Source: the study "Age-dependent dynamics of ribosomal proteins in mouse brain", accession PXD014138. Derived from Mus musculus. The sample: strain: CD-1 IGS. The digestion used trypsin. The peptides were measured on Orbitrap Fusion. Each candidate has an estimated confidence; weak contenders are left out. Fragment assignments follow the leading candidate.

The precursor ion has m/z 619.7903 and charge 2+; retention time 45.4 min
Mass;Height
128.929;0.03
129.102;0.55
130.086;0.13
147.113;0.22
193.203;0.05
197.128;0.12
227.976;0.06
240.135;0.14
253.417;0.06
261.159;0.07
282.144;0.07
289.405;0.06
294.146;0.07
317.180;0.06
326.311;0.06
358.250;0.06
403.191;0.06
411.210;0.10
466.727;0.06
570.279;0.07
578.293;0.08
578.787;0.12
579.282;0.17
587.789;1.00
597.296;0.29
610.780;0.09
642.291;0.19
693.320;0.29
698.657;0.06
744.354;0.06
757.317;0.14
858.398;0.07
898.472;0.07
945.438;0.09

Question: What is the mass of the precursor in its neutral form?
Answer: Take the m/z, subtract 1.00728, multiply what remains by 2, and you get 1237.566 Da.

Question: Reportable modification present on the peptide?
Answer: Yes, it is modified: cyclisation to pyroglutamate on the N-terminus and oxidation on M9.

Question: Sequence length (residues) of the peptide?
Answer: Length: 10 residues.

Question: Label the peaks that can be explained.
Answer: 587.79 = prec-CH4SO++, 129.10 = y1-H2O, 693.32 = y6-CH4SO, 147.11 = y1, 642.29 = y5, 579.28 = b5-H2O, 757.32 = y6, 130.09 = y1-NH3, 197.13 = a2, 945.44 = b8, 610.78 = prec-H2O++, 578.29 = y5-CH4SO, 294.15 = y2, 858.40 = b7, 744.35 = b6, 317.18 = y3-CH4SO

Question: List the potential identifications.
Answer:
1. (pyro)-QLEKDFNSM(ox)K: 0.99

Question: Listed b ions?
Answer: b6, b7 and b8.